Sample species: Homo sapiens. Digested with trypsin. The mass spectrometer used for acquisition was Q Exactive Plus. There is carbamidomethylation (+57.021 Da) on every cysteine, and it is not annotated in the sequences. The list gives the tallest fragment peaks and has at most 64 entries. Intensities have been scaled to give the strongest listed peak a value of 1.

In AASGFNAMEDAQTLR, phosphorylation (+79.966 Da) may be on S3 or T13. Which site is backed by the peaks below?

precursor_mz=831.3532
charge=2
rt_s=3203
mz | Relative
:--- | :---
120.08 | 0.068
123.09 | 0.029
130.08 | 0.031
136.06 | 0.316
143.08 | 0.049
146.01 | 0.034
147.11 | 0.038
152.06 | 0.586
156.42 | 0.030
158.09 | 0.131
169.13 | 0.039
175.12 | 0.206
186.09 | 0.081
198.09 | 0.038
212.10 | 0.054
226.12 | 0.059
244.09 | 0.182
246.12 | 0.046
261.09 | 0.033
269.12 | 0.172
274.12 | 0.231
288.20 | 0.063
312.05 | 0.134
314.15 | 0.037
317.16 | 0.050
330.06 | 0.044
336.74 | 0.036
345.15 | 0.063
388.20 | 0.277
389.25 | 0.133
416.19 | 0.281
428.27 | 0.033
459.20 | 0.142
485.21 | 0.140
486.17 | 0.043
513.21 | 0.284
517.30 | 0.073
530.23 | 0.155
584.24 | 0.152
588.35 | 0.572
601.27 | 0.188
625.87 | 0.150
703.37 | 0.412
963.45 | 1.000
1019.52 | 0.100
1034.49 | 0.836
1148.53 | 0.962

The position is S3, as in AAS[Phospho]GFNAMEDAQTLR. On the basis of y8 at 963.45, y9 at 1034.49 and y10 at 1148.53, the site that fits is S3, not T13.

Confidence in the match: very strong, 99%
Fragment ions: [(175.12, "y1"), (288.20, "y2"), (389.25, "y3"), (517.30, "y4"), (588.35, "y5"), (703.37, "y6"), (963.45, "y8"), (1034.49, "y9"), (1148.53, "y10"), (143.08, "b2"), (158.09, "y1-NH3"), (212.10, "b3-H3PO4"), (269.12, "b4-H3PO4"), (416.19, "b5-H3PO4"), (530.23, "b6-H3PO4"), (601.27, "b7-H3PO4"), (186.09, "int NA"), (261.09, "int ME"), (120.08, "immonium F")]